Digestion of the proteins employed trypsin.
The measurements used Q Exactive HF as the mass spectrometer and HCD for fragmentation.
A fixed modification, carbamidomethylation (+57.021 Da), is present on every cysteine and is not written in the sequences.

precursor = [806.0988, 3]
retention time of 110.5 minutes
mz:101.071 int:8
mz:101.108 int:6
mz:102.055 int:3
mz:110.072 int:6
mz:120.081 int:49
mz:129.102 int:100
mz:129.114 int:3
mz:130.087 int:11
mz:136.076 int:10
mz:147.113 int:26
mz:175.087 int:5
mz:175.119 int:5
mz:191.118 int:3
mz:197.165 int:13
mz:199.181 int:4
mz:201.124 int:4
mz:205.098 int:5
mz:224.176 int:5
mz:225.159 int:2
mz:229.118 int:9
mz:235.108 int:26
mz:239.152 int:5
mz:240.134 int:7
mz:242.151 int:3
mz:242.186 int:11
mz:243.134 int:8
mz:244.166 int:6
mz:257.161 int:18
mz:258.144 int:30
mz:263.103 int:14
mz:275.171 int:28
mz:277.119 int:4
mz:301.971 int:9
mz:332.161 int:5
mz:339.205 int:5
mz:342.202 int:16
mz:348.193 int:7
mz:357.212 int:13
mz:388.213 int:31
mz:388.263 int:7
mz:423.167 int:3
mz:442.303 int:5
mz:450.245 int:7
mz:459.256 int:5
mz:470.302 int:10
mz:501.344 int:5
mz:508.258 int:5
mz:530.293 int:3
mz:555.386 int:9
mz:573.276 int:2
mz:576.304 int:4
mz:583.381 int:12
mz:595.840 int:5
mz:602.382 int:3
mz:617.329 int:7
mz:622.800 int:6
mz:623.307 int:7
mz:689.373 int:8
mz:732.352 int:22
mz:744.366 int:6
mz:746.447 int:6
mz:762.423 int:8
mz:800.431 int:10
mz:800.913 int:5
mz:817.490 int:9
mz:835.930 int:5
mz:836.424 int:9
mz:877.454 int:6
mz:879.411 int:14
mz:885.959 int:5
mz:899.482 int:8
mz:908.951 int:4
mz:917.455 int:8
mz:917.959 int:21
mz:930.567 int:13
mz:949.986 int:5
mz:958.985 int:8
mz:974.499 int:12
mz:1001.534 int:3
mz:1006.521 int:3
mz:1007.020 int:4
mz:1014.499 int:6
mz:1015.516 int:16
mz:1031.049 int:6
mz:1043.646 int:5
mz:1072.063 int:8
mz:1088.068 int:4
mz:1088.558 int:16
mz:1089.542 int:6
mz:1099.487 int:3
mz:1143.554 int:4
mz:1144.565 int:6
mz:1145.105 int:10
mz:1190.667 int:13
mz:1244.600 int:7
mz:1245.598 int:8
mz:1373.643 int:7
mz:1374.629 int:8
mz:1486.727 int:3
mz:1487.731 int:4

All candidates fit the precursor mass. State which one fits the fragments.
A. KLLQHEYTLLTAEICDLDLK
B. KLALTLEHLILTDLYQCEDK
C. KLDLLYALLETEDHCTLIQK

(C)
b and y ions with a match: 3 for A, 3 for B and 24 for C.

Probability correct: 99%
Explained peaks: {"101.071": "immonium Q", "101.108": "a1", "102.055": "immonium E", "110.072": "immonium H", "129.102": "y1-H2O", "130.087": "y1-NH3", "136.076": "immonium Y", "147.113": "y1", "224.176": "b2-H2O", "225.159": "b2-NH3", "242.186": "b2", "257.161": "y2-H2O", "258.144": "y2-NH3", "275.171": "y2", "339.205": "b3-H2O", "342.202": "int(LDL)", "348.193": "int(LYA)", "357.212": "b3", "442.303": "a4", "450.245": "y7++", "470.302": "b4", "501.344": "y4", "555.386": "a5", "583.381": "b5", "602.382": "y5", "622.800": "y10++", "623.307": "y10++ isotope", "746.447": "b6", "762.423": "y6", "800.431": "precursor-NH3+++", "817.490": "b7", "835.930": "y14++", "836.424": "y14++ isotope", "899.482": "y7", "908.951": "y15-NH3++", "917.455": "y15++", "930.567": "b8", "1006.521": "b17-NH3++", "1007.020": "b17-NH3++ isotope", "1014.499": "y8", "1043.646": "b9", "1088.068": "y18++", "1143.554": "y9", "1144.565": "y9 isotope", "1244.600": "y10", "1245.598": "y10 isotope", "1373.643": "y11", "1486.727": "y12", "1487.731": "y12 isotope"}